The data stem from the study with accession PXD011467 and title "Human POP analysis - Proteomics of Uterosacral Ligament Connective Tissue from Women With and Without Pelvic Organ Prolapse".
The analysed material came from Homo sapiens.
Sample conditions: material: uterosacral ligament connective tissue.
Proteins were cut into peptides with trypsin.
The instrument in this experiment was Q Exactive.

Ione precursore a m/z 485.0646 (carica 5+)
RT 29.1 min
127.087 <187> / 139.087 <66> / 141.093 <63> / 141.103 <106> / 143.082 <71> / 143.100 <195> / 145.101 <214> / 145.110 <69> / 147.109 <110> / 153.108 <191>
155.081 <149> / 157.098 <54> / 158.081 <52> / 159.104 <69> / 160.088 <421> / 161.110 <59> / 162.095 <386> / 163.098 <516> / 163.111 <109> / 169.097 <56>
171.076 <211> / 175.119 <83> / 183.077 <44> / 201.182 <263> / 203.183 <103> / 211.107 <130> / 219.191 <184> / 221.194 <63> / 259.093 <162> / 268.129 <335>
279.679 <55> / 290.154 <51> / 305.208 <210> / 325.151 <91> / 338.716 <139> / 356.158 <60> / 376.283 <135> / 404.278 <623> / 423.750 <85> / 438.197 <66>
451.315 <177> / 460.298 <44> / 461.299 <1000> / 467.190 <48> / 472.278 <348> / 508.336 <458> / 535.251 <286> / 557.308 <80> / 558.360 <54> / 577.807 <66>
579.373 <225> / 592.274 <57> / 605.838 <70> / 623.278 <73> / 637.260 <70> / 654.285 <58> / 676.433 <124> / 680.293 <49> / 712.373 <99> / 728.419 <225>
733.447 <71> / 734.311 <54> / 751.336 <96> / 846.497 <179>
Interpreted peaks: 451.315: y(1) | 508.336: y(2) | 579.373: y(3) | 676.433: y(4) | 338.716: y(4)++ | 733.447: y(5) | 846.497: y(6) | 423.750: y(6)++ | 472.278: y(7)++ | 557.308: y(9)++ | 605.838: y(10)++ | 404.278: b(1) | 461.299: b(2) | 728.419: b(5) | 376.283: a(1) | 268.129: int GPP(ox) | 325.151: int GPP(ox)G | 438.197: int P(ox)GPP(ox)G | 535.251: int PP(ox)GPP(ox)G | 305.208: cleaved tag
Leading candidate: (itraq8)-VGPP(ox)GPSGNAGPP(ox)GPP(ox)GPAGK(itraq8) (likely)